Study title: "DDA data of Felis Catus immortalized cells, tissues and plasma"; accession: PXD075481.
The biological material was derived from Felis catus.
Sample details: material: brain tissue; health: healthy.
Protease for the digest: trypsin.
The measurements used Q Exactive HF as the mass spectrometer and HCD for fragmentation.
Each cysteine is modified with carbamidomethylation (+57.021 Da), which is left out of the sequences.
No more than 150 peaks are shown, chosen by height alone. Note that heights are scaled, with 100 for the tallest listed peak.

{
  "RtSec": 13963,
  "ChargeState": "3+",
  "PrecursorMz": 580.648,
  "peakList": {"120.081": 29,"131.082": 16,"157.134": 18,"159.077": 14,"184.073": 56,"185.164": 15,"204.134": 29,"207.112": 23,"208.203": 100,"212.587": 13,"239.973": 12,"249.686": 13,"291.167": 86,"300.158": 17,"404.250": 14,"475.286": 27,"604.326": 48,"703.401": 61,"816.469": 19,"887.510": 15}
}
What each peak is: [(204.134, "y2 +GK"), (291.167, "y3 +S"), (404.250, "y4 +L"), (475.286, "y5 +A"), (604.326, "y6 +E"), (703.401, "y7 +V"), (816.469, "y8 +I"), (887.510, "y9 +A"), (159.077, "b2 +GT"), (131.082, "a2"), (300.158, "VEA internal"), (120.081, "immonium F")]
Leading candidate: GTSFEFALAIVEALSGK
Confidence: near certain
Lower-ranked matches: none found
Modifications: none; Molecular formula: C80H126N18O25; Organism: Felis catus; Observed mass: 1738.922 Da